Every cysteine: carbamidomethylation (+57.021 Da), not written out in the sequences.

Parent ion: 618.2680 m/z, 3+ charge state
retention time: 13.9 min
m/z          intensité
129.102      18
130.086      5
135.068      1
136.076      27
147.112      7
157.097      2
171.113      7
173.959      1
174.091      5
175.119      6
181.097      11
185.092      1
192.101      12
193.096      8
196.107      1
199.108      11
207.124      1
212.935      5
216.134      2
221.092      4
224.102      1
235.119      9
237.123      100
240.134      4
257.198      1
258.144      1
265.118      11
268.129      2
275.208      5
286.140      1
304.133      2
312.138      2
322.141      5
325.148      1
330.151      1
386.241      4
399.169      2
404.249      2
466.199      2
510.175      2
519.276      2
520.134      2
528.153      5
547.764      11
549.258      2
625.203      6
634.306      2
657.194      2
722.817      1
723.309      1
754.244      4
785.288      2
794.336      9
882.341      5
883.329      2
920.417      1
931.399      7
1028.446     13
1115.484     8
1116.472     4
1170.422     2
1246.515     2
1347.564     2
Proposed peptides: {"TYGSPTMSPHCDDEKK": "near certain, 99%"}
Mods: only the fixed ones
Calculated mass: 1851.7767 Da
Share of listed intensity explained: 82%
Backbone bonds with an ion: 14 of 15
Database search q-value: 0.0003
Protein: Phosphomannomutase / phosphoglucomutase (SAMN04488557_4163, A0A1I7NWU2)
Position in protein: 391-406
Observed mass: 1851.782 Da
Peak labels: 147.112 y(1) +K | 275.208 y(2) +K | 404.249 y(3) +E | 519.276 y(4) +D | 634.306 y(5) +D | 794.336 y(6) +C | 931.399 y(7) +H | 466.199 y(7)(2+) | 1028.446 y(8) +P | 1115.484 y(9) +S | 1246.515 y(10) +M | 1347.564 y(11) +T | 722.817 y(12)(2+) +P | 265.118 b(2) +TY | 322.141 b(3) +G | 129.102 y(1)-H2O | 130.086 y(1)-NH3 | 257.198 y(2)-H2O | 386.241 y(3)-H2O | 304.133 b(3)-H2O | 237.123 a(2) | 157.097 internal SP-CO | 171.113 internal PT-CO | 181.097 internal PT-H2O | 185.092 internal SP | 193.096 internal YG-CO | 199.108 internal PT | 207.124 internal PH-CO | 221.092 internal YG | 235.119 internal PH | 240.134 internal EK-H2O | 258.144 internal EK | 268.129 internal SPT-H2O | 286.140 internal SPT | 510.175 internal PHCD | 520.134 internal CDDE | 528.153 internal HCDD | 625.203 internal PHCDD | 754.244 internal PHCDDE | 136.076 immonium Y

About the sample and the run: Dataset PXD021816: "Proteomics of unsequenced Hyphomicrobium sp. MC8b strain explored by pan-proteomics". The material is from Hyphomicrobium sp. MC8b. Sample details: strain: MC8b; material: cells; medium: mineral minimal medium; time: exponential phase; genome: PRJEB40967. Cleavage enzyme: trypsin. Measurements were performed with Q Exactive HF as the instrument.